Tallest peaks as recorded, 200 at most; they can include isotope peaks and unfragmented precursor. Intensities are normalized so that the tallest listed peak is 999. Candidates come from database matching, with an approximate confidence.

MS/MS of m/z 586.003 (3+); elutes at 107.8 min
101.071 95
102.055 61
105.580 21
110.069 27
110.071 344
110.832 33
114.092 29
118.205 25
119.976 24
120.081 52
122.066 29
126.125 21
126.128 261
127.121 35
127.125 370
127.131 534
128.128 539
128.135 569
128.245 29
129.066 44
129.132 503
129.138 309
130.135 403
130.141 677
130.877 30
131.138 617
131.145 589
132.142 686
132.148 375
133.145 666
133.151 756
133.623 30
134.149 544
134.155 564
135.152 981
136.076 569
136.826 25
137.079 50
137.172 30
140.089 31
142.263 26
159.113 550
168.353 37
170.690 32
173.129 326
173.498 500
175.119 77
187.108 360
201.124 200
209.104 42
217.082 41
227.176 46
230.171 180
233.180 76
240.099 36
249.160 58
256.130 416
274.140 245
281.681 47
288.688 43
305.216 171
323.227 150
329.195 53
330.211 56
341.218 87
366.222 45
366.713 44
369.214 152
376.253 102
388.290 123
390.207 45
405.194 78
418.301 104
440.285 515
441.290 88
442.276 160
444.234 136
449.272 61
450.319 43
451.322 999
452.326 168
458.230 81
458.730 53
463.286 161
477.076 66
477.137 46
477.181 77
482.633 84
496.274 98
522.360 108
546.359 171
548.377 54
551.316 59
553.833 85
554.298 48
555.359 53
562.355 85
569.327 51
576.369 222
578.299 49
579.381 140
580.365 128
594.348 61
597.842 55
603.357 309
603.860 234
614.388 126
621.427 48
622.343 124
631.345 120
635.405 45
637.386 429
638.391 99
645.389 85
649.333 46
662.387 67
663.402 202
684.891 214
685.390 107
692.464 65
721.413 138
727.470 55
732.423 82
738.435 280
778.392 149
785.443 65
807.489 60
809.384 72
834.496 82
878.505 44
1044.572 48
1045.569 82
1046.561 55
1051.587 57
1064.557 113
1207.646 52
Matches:
1. [+304.2071]-ASLSSQADLQK[+304.2071]	90%
PTMs: a TMTpro tag on the N-terminus and a TMTpro tag on K11 | Monoisotopic mass: 1755.0024 Da | Intensity explained: 54% | Cleavages seen: 8 of 10 | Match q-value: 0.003 | Source protein: Protein cordon-bleu (Cobl, Q5NBX1) | Taxon: Mus musculus | Measured neutral mass: 1754.987 Da | Residues whose order the peaks leave open: S5-A7
Marked peaks:
| m/z | ion |
|---|---|
| 101.071 | immonium Q |
| 126.125 | reporter |
| 126.128 | reporter |
| 127.121 | reporter |
| 127.125 | reporter |
| 127.131 | reporter |
| 128.128 | reporter |
| 128.135 | reporter |
| 129.132 | reporter |
| 129.138 | reporter |
| 130.135 | reporter |
| 130.141 | reporter |
| 131.138 | reporter |
| 131.145 | reporter |
| 132.142 | reporter |
| 132.148 | reporter |
| 133.145 | reporter |
| 133.151 | reporter |
| 134.149 | reporter |
| 134.155 | reporter |
| 135.152 | reporter |
| 281.681 | y2-NH3(2+) |
| 305.216 | intact tag |
| 376.253 | b1 |
| 451.322 | y1 |
| 452.326 | y1 13C |
| 463.286 | b2 |
| 548.377 | a3 |
| 562.355 | y2-NH3 |
| 576.369 | b3 |
| 579.381 | y2 |
| 635.405 | a4 |
| 645.389 | b4-H2O |
| 663.402 | b4 |
| 692.464 | y3 |
| 732.423 | b5-H2O |
| 807.489 | y4 |
| 1064.557 | b8 |

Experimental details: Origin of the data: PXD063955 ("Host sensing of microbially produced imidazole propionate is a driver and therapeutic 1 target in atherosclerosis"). The sample derives from Mus musculus. Protease for the digest: trypsin. Instrument: Orbitrap Fusion (fragmentation by HCD).